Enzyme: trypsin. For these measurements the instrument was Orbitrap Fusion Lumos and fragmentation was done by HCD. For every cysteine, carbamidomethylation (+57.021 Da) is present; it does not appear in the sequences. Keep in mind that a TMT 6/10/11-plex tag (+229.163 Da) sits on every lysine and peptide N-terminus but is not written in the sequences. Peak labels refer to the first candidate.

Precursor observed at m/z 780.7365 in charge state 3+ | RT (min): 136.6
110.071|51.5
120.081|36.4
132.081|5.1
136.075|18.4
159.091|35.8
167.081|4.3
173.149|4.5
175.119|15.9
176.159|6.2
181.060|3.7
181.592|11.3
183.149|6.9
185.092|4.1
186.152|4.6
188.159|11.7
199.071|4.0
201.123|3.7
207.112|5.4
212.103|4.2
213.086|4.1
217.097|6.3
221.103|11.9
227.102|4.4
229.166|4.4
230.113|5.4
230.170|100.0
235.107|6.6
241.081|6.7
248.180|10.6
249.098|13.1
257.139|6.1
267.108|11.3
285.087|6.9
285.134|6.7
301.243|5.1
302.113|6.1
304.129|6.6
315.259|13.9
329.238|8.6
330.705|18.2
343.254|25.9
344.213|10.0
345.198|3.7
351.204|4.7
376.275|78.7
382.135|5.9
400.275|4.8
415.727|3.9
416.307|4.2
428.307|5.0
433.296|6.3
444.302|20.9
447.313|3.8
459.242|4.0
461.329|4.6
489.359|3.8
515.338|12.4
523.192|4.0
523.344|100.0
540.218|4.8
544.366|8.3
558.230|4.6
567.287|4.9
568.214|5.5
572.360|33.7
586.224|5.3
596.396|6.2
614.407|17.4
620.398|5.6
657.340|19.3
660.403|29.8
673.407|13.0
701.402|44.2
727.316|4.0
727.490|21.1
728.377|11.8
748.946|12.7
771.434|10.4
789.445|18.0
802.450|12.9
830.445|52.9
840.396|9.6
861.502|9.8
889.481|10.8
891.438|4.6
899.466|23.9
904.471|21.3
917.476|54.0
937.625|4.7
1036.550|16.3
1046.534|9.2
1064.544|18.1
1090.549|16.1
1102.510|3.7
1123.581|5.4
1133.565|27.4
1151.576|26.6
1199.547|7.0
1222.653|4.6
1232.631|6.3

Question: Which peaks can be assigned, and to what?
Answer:
376.275  y1
523.344  y2
660.403  y3
330.705  y3²⁺
789.445  y4
904.471  y5
1090.549  y6
343.254  b1
444.302  b2
572.360  b3
701.402  b4
830.445  b5
917.476  b6
1064.544  b7
1151.576  b8
771.434  y4-H2O
899.466  b6-H2O
1046.534  b7-H2O
1133.565  b8-H2O
1232.631  b9-H2O
315.259  a1
416.307  a2
544.366  a3
673.407  a4
802.450  a5
889.481  a6
1036.550  a7
1123.581  a8
207.112  internal-SF-CO
212.103  internal-TQ-H2O
217.097  internal-SF-H2O
230.113  internal-TQ
235.107  internal-SF
249.098  internal-EH-H2O
257.139  internal-HF-CO
267.108  internal-EH
285.134  internal-HF
302.113  internal-WD
382.135  internal-DEH
568.214  internal-WDEH
110.071  imm H
120.081  imm F
159.091  imm W
230.170  whole tag

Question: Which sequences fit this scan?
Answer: LTQEESFSVWDEHFK (99%)

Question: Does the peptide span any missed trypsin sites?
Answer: No missed sites.

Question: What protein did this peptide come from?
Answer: CLIP-associating protein 1 (CLASP2, A0A4X1U6P2), residues 1323 to 1337; the same sequence is also encoded elsewhere (other genes: 12).